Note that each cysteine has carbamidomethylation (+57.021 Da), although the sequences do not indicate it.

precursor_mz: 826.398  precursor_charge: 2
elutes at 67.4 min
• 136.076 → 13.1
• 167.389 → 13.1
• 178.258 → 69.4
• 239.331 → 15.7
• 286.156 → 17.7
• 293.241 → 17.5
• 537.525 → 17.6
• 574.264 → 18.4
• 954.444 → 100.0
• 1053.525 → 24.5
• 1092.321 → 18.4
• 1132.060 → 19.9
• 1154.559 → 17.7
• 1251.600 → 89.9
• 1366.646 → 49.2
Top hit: VWDPTVGNSLCTFR (highly likely, 90%)
Chemical formula: C73H110N20O22S | Theoretical neutral mass: 1650.7824 Da | Backbone bonds with an ion: 5 of 13 | Stretches of unproven order: V1-W2, G7-R14
Matched peaks:
286.156,b2
954.444,y8
1053.525,y9
1154.559,y10
1251.600,y11
1366.646,y12

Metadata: Source organism: Mus musculus. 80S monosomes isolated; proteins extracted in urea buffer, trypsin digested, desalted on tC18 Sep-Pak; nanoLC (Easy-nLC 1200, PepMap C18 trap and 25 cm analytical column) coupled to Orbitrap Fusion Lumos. Experimental condition: material: liver; time: adult; extract: 80S ribosome (monosome) proteins. Protease: trypsin. The spectra come from Orbitrap Fusion Lumos, and fragmentation was by HCD.